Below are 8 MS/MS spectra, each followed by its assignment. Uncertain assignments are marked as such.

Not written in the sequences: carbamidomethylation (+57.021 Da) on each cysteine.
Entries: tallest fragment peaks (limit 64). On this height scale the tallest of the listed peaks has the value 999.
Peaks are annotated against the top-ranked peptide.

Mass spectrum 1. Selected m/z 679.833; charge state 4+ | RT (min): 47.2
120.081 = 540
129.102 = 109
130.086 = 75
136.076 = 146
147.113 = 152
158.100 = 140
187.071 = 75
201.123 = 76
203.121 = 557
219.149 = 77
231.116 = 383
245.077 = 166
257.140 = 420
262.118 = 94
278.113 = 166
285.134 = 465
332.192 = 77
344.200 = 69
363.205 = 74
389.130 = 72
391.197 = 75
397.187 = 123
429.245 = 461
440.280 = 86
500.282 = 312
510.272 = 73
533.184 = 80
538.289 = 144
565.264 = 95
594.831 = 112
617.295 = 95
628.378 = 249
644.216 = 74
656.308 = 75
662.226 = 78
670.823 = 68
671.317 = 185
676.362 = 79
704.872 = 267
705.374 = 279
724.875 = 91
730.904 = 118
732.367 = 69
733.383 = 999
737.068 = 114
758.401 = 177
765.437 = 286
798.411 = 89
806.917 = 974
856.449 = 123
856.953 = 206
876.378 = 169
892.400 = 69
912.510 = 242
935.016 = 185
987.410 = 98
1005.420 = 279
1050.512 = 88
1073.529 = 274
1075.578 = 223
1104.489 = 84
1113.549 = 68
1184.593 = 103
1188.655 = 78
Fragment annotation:
| m/z | ion |
|---|---|
| 147.11 | y1 |
| 332.19 | y3 |
| 429.25 | y4 |
| 500.28 | y5 |
| 628.38 | y6 |
| 765.44 | y7 |
| 912.51 | y8 |
| 1075.58 | y9 |
| 538.29 | y9++ |
| 1188.66 | y10 |
| 594.83 | y10++ |
| 676.36 | y11++ |
| 704.87 | y12++ |
| 733.38 | y13++ |
| 806.92 | y14++ |
| 856.45 | y15++ |
| 1050.51 | y19++ |
| 231.12 | b2 |
| 344.20 | b3 |
| 617.30 | b6 |
| 876.38 | b9 |
| 1005.42 | b10 |
| 1104.49 | b11 |
| 129.10 | y1-H2O |
| 130.09 | y1-NH3 |
| 201.12 | y2-NH3 |
| 724.88 | y13-NH3++ |
| 798.41 | y14-NH3++ |
| 656.31 | b7-H2O |
| 987.41 | b10-H2O |
| 203.12 | a2 |
| 187.07 | internal GE |
| 245.08 | internal DE |
| 257.14 | internal FH-CO |
| 262.12 | internal FGG |
| 278.11 | internal GGY |
| 285.13 | internal FH |
| 389.13 | internal EGSD |
| 391.20 | internal GGYL |
| 120.08 | imm F |
| 136.08 | imm Y |
| 705.37 | y12++ isotope |
| 856.95 | y15++ isotope |
Leading candidate: MVLSGEGSDEVFGGYLYFHKAPNAK
Confidence: secure
Calculated mass: 2715.3003 Da

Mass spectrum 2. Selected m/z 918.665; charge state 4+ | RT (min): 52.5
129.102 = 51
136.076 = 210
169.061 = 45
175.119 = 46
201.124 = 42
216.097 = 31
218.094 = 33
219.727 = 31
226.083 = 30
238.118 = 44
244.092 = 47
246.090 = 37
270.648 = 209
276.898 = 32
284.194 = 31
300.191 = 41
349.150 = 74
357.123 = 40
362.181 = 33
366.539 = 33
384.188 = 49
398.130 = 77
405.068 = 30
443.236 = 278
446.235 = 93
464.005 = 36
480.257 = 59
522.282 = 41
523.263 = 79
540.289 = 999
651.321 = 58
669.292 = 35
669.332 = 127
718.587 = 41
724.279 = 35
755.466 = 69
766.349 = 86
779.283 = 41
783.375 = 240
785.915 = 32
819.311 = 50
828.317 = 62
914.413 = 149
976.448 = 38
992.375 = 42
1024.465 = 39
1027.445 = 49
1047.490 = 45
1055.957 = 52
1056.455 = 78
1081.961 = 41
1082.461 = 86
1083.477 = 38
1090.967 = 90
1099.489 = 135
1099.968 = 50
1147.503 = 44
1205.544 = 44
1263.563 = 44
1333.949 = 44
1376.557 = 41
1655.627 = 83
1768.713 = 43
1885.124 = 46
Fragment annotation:
| m/z | ion |
|---|---|
| 175.12 | y1 |
| 443.24 | y4 |
| 540.29 | y5 |
| 270.65 | y5++ |
| 669.33 | y6 |
| 783.38 | y7 |
| 914.41 | y8 |
| 1099.49 | y10 |
| 992.38 | b8 |
| 1655.63 | b14 |
| 828.32 | b14++ |
| 1768.71 | b15 |
| 1055.96 | b18++ |
| 1205.54 | b21++ |
| 523.26 | y5-NH3 |
| 651.32 | y6-H2O |
| 766.35 | y7-NH3 |
| 1024.47 | y9-H2O |
| 1082.46 | y10-NH3 |
| 169.06 | b2-H2O |
| 398.13 | b4-H2O |
| 819.31 | b14-H2O++ |
| 1147.50 | b20-NH3++ |
| 201.12 | internal SL |
| 216.10 | internal NE-CO |
| 218.09 | internal MN-CO |
| 226.08 | internal NE-H2O |
| 244.09 | internal NE |
| 246.09 | internal MN |
| 300.19 | internal VSL |
| 349.15 | internal YGQ |
| 136.08 | imm Y |
| 1056.46 | b18++ isotope |
Leading candidate: EGNDFYHEM(ox)TDSNVIDKVSLVYGQMNEPPGNR
Confidence: probable
Calculated mass: 3670.6304 Da

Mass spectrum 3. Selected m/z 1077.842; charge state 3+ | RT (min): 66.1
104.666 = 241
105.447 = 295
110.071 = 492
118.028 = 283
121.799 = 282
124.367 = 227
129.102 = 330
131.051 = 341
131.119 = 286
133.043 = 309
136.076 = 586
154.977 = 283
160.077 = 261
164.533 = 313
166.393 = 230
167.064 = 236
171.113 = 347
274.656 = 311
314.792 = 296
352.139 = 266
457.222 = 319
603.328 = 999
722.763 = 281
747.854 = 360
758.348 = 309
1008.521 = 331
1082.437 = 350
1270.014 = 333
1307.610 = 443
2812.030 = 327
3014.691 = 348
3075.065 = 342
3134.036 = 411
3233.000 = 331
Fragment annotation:
| m/z | ion |
|---|---|
| 603.33 | y5 |
| 1008.52 | y8 |
| 171.11 | b2 |
| 758.35 | b7 |
| 1307.61 | b11 |
| 129.10 | y1-H2O |
| 457.22 | internal PACK |
| 110.07 | imm H |
| 133.04 | imm C(cam) |
| 136.08 | imm Y |
Leading candidate: VAYDTAHYCLLDTLGCGLEALEYPACKK
Confidence: uncertain

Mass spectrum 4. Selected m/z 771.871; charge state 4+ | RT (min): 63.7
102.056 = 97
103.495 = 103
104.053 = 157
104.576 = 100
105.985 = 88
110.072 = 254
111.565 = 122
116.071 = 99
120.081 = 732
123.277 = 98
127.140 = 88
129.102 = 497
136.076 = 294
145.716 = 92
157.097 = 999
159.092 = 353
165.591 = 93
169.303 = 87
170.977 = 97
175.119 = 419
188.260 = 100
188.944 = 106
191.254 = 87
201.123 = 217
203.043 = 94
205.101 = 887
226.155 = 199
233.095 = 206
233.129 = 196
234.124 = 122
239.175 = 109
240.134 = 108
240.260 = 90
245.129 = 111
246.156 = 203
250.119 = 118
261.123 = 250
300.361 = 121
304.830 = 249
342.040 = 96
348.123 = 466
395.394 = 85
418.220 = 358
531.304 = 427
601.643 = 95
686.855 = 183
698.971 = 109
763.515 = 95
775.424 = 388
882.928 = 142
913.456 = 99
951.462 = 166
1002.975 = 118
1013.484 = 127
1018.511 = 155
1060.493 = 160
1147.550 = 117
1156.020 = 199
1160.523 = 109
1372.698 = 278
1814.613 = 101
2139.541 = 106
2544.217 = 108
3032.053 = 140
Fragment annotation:
| m/z | ion |
|---|---|
| 175.12 | y1 |
| 418.22 | y3 |
| 531.30 | y4 |
| 775.42 | y6 |
| 1018.51 | y8 |
| 1147.55 | y9 |
| 1372.70 | y11 |
| 686.86 | y11++ |
| 882.93 | y14++ |
| 951.46 | y24+++ |
| 233.10 | b2 |
| 348.12 | b3 |
| 1060.49 | b10 |
| 205.10 | a2 |
| 226.16 | internal PK |
| 233.13 | internal PY-CO |
| 245.13 | internal FP |
| 261.12 | internal PY |
| 102.06 | imm E |
| 104.05 | imm M |
| 120.08 | imm F |
| 136.08 | imm Y |
| 159.09 | imm W |
Leading candidate: TMDIGGDKELPYMNFPKEENPFLGWR
Confidence: probable
Calculated mass: 3083.4521 Da

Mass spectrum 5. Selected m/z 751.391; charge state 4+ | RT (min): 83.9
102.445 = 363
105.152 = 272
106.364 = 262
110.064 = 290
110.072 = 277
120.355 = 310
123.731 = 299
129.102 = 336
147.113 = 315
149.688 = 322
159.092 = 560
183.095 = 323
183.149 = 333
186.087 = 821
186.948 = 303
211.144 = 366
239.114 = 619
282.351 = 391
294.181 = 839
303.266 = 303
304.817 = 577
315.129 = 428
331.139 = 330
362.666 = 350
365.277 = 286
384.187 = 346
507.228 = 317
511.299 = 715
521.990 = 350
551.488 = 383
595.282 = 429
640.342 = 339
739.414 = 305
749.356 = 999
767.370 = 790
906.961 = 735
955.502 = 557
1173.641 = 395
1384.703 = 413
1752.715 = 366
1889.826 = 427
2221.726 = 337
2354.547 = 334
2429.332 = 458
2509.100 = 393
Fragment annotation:
| m/z | ion |
|---|---|
| 147.11 | y1 |
| 511.30 | y4 |
| 640.34 | y5 |
| 955.50 | y8 |
| 1384.70 | y12 |
| 239.11 | b2 |
| 595.28 | b5 |
| 767.37 | b7 |
| 384.19 | b7++ |
| 129.10 | y1-H2O |
| 749.36 | b7-H2O |
| 315.13 | internal QDA |
| 331.14 | internal SGW |
| 110.07 | imm H |
| 159.09 | imm W |
Leading candidate: THLQDATPLTLGQEISGWVAMLEHNLK
Confidence: probable
Calculated mass: 3001.5331 Da

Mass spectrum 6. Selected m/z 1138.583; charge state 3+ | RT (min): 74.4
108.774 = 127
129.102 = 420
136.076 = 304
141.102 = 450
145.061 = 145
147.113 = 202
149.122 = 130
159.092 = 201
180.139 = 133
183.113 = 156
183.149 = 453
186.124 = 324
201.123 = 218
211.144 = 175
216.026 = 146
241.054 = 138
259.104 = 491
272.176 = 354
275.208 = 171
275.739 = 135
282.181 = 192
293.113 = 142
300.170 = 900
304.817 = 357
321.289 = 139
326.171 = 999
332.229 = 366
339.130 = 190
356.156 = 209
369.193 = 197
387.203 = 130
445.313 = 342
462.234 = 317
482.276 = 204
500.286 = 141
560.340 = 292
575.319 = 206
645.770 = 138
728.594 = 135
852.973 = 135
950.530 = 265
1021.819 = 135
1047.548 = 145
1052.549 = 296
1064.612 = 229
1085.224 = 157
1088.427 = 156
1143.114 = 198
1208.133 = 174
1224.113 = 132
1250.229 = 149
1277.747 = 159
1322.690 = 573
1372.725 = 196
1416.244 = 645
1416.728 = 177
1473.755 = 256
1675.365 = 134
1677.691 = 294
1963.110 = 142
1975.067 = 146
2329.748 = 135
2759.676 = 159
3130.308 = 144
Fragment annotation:
| m/z | ion |
|---|---|
| 147.11 | y1 |
| 275.21 | y2 |
| 332.23 | y3 |
| 445.31 | y4 |
| 560.34 | y5 |
| 950.53 | y8 |
| 1277.75 | y11 |
| 852.97 | y15++ |
| 1208.13 | y22++ |
| 1322.69 | y24++ |
| 1052.55 | y29+++ |
| 145.06 | b2 |
| 259.10 | b3 |
| 356.16 | b4 |
| 129.10 | y1-H2O |
| 339.13 | b4-NH3 |
| 326.17 | internal PLD |
| 136.08 | imm Y |
Leading candidate: SGNPLDSVTQMGAQVSHGQLETILNYIDIGKK
Confidence: probable
Calculated mass: 3412.7297 Da

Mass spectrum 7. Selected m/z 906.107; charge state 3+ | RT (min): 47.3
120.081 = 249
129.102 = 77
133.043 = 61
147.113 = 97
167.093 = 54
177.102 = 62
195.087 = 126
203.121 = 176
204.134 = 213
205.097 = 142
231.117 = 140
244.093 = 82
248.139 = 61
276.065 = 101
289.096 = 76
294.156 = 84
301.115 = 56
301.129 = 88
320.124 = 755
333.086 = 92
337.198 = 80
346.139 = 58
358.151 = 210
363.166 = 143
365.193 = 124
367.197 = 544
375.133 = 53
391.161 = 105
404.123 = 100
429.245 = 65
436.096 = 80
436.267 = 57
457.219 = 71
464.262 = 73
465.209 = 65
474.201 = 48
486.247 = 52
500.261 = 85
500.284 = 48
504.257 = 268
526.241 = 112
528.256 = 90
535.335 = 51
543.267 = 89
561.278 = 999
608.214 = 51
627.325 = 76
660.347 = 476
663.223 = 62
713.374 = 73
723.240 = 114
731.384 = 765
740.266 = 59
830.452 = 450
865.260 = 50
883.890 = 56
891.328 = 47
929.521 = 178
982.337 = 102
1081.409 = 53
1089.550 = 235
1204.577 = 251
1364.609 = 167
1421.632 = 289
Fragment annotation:
| m/z | ion |
|---|---|
| 147.11 | y1 |
| 429.25 | y4 |
| 500.28 | y5 |
| 231.12 | b2 |
| 129.10 | y1-H2O |
| 203.12 | a2 |
| 120.08 | imm F |
Leading candidate: MVLSGEGSDEVFGGYLYFHKAPNAK
Confidence: uncertain

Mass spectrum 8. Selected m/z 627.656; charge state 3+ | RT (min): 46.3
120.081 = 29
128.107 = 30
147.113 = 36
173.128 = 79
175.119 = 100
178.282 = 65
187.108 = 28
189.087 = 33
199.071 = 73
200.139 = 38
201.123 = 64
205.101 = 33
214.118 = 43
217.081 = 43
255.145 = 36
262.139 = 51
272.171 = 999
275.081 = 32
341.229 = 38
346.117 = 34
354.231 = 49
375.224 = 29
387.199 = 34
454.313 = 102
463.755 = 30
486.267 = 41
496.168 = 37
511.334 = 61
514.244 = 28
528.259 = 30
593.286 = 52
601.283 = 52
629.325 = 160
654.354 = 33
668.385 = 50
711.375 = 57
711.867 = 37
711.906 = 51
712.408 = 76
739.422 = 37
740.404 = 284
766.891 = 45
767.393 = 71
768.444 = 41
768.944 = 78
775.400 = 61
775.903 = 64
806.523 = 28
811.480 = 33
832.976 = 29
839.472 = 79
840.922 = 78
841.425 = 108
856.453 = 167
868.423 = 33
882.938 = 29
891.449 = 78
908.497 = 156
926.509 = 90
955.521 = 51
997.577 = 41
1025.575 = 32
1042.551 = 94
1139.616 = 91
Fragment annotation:
| m/z | ion |
|---|---|
| 147.11 | y1 |
| 262.14 | y2 |
| 375.22 | y3 |
| 654.35 | y11++ |
| 711.38 | y12++ |
| 775.40 | y13++ |
| 840.92 | y14++ |
| 891.45 | y15++ |
| 201.12 | b2 |
| 766.89 | y13-NH3++ |
| 882.94 | y15-NH3++ |
| 173.13 | a2 |
| 767.39 | y13-NH3++ isotope |
| 775.90 | y13++ isotope |
| 841.43 | y14++ isotope |
Leading candidate: VTMQNLNDRLASYLDK
Confidence: probable
Calculated mass: 1879.9462 Da

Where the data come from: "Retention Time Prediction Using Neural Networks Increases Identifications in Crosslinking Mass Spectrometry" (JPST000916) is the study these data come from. Source species: Escherichia coli. E. coli K-12 lysate SEC-fractionated, crosslinked with DSS, pooled, reduced/alkylated, LysC/trypsin digested, SCX and hSAX fractionated; nano-RP C18 50 cm LC, Q Exactive HF (or Fusion Lumos), top10 stepped-HCD, precursors z=3-6. Digest: trypsin.